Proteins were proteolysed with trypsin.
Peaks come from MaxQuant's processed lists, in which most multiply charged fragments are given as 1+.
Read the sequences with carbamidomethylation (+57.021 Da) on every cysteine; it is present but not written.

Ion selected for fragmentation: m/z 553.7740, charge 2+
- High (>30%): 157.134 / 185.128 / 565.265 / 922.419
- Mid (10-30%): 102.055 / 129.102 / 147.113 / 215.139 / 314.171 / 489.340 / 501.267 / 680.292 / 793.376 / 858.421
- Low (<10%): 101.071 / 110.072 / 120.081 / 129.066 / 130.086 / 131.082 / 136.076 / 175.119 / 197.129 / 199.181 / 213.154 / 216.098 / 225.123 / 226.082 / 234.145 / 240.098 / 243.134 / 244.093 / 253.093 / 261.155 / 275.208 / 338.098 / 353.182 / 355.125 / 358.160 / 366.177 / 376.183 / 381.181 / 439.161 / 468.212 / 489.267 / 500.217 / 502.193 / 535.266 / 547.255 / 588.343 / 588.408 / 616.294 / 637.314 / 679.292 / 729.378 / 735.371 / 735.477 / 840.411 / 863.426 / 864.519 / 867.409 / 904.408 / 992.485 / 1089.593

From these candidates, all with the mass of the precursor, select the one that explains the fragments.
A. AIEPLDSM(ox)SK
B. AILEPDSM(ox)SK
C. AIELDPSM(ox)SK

C - AIELDPSM(ox)SK. Ion matches (b and y): 8 for A, 7 for B and 10 for C.

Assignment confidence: very strong, 99%
Explained peaks:
a2: 157.13
y5: 565.27
b2: 185.13
y8: 922.42
y5-CH4SO: 501.27
b3: 314.17
y1-H2O: 129.10
y6: 680.29
y7: 793.38
y8-CH4SO: 858.42
internal-IE-CO: 215.14
immonium E: 102.06
y1: 147.11
y8-H2O: 904.41
y6-CH4SO: 616.29
internal-IE-H2O: 225.12
y7-CH4SO: 729.38
internal-IE: 243.13
y1-NH3: 130.09
y5-H2O: 547.26
y4: 468.21
y3: 381.18
internal-ELD: 358.16
y2: 234.15